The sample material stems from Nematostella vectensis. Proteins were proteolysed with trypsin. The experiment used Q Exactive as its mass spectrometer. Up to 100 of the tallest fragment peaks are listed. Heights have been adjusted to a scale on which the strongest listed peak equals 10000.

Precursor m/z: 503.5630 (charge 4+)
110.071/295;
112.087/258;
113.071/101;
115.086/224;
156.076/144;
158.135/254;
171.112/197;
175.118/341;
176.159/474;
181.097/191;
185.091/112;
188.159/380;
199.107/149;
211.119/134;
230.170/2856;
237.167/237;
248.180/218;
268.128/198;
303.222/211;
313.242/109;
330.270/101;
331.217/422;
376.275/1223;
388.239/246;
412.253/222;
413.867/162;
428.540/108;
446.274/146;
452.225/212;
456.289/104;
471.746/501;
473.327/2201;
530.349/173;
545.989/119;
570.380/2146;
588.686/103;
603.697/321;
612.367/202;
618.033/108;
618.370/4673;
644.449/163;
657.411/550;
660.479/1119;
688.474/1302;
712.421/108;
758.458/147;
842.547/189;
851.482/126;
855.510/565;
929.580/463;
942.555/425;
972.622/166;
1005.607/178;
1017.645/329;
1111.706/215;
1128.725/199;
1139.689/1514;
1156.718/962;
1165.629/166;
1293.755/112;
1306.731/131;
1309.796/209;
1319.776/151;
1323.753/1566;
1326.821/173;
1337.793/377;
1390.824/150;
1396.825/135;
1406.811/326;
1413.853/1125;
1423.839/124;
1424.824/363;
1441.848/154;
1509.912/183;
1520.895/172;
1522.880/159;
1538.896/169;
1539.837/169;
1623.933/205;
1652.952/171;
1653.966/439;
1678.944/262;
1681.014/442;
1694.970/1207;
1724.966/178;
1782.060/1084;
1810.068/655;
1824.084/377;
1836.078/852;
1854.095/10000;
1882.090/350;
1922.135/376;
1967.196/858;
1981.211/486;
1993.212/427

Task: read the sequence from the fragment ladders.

From precursor m/z 503.5630 and charge 4+, the neutral mass comes to 2010.223 Da.

From the C-terminus, the y series, with water plus one proton (19.018) as its origin:
y1 376.275: +357.257 = K(+229.16)
y2 473.327: +97.052 = P
y3 570.380: +97.053 = P
y4 657.411: +87.031 = S
y5 758.458: +101.047 = T
y6 855.510: +97.052 = P
y 1323.753: +468.243 = a gap that this step does not resolve
y 1681.014: +357.261 = K(+229.16)
Gap between the last y ion and the whole peptide (MH+): 330.22 = T with the terminal +229.16

Starting from a proton (1.007), the b series reads from the N-terminus:
b1 331.217: +330.210 = T with the terminal +229.16
b2 688.474: +357.257 = K(+229.16)
b4 842.547: +154.073 = a gap (could be G + P, in either order)
b5 929.580: +87.033 = S
b7 1156.718: +227.138 = a gap (could be A + R, or L/I + N, or Q + V, in either order)
b 1441.848: +285.130 = a gap (could be E + R, or V + W, in either order)
b 1538.896: +97.048 = P
Interval from the last b ion to the full peptide (MH+ less H2O): 454.32 = a gap (could be K(+229.16) + P, in either order)

That gives [TMT6plex]-TK[TMT6plex]{154.073}S{227.138}PTSPPK[TMT6plex]; these steps do not settle the rest.

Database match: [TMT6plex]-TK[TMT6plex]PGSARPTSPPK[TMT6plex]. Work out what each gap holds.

154.073: PG, 154.074 by calculation
227.138: AR, 227.138 by calculation
Its calculated mass is 2010.219 Da, and the precursor gives 2010.223.

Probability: 99%
Peak labels:
376.275 → y1
473.327 → y2
237.167 → y2²⁺
570.380 → y3
657.411 → y4
758.458 → y5
855.510 → y6
1323.753 → y11
1681.014 → y12
331.217 → b1
688.474 → b2
842.547 → b4
929.580 → b5
1156.718 → b7
1441.848 → b10
1538.896 → b11
545.989 → b12³⁺
1306.731 → y11-NH3
456.289 → b5-H2O²⁺
1139.689 → b7-NH3
1337.793 → b9-NH3
1423.839 → b10-H2O
1424.824 → b10-NH3
712.421 → b10-H2O²⁺
1520.895 → b11-H2O
303.222 → a1
660.479 → a2
1128.725 → a7
1413.853 → a10
112.087 → imm R-NH3
230.170 → tag ion